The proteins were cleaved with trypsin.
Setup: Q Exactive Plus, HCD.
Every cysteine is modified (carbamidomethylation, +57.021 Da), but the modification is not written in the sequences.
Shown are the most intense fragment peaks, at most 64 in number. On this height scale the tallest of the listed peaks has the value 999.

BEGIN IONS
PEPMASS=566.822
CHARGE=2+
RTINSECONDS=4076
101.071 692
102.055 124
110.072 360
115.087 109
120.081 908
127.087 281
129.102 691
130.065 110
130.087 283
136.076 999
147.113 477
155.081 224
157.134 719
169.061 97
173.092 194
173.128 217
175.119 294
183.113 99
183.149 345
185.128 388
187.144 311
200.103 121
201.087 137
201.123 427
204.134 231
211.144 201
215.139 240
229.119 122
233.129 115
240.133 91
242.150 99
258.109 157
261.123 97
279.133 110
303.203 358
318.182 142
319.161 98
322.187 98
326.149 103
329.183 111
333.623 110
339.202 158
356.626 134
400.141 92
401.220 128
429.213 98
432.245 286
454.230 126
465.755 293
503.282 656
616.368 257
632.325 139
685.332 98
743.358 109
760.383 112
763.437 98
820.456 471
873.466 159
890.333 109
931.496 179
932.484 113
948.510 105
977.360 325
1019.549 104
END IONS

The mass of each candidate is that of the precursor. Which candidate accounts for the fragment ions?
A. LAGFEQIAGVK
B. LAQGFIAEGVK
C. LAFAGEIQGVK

B, LAQGFIAEGVK. Matching the b and y ions to the spectrum gives 6 for A, 10 for B and 6 for C.

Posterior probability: 99%
Matched peaks: 147.11 = y1; 303.20 = y3; 432.25 = y4; 503.28 = y5; 616.37 = y6; 763.44 = y7; 820.46 = y8; 948.51 = y9; 1019.55 = y10; 185.13 = b2; 129.10 = y1-H2O; 130.09 = y1-NH3; 931.50 = y9-NH3; 465.76 = y9-H2O 2+; 157.13 = a2; 258.11 = internal-AEG; 318.18 = internal-GFI; 101.07 = immonium Q; 102.06 = immonium E; 120.08 = immonium F